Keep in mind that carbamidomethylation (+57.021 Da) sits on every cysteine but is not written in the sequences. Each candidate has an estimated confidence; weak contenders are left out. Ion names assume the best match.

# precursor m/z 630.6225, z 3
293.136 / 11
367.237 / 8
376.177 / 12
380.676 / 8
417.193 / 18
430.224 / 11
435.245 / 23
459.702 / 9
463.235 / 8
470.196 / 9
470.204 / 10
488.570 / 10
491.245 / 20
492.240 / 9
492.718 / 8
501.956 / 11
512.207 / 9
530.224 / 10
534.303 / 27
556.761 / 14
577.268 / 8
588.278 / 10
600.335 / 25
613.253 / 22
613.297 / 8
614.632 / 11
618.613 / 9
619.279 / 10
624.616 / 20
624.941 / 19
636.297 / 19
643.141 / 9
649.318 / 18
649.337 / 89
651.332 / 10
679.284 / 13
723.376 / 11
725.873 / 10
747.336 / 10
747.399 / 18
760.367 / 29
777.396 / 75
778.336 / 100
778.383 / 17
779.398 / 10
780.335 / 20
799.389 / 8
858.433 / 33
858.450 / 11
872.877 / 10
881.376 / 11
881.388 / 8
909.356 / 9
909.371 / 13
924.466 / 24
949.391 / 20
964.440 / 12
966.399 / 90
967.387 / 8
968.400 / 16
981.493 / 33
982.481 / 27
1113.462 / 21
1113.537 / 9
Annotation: 435.245 [y3 +CKK]; 534.303 [y4 +V]; 649.337 [y5 +D]; 777.396 [y6 +Q]; 924.466 [y7 +F]; 981.493 [y8 +G]; 491.245 [y8²⁺]; 556.761 [y9²⁺ +M]; 530.224 [b4]; 778.336 [b6 +TF]; 909.371 [b7 +M]; 966.399 [b8 +G]; 1113.462 [b9 +F]; 760.367 [y6-NH3]; 964.440 [y8-NH3]; 512.207 [b4-H2O]; 613.253 [b5-H2O]; 881.388 [a7]; 624.616 [p-H2O³⁺]; 624.941 [p-NH3³⁺]
Best candidate: EERDTFMGFQDVCKK, probability 0.99
Elemental formula: C80H124N22O27S2
Calculated mass: 1888.8448 Da
Bond coverage: 8 of 14
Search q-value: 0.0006
Measured neutral mass: 1888.846 Da
Residues the ladder does not order: E1-D4, T5-F6, C13-K15

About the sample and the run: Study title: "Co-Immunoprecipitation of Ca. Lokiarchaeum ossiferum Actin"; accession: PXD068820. Sampled organism(s): Candidatus Lokiarchaeum ossiferum. Sample conditions: material: formaldehyde-crosslinked cell lysate; treatment: IgG beads (control); extract: immunoprecipitation, on-bead digest. Proteins were cut into peptides with trypsin. MS/MS acquired on timsTOF HT.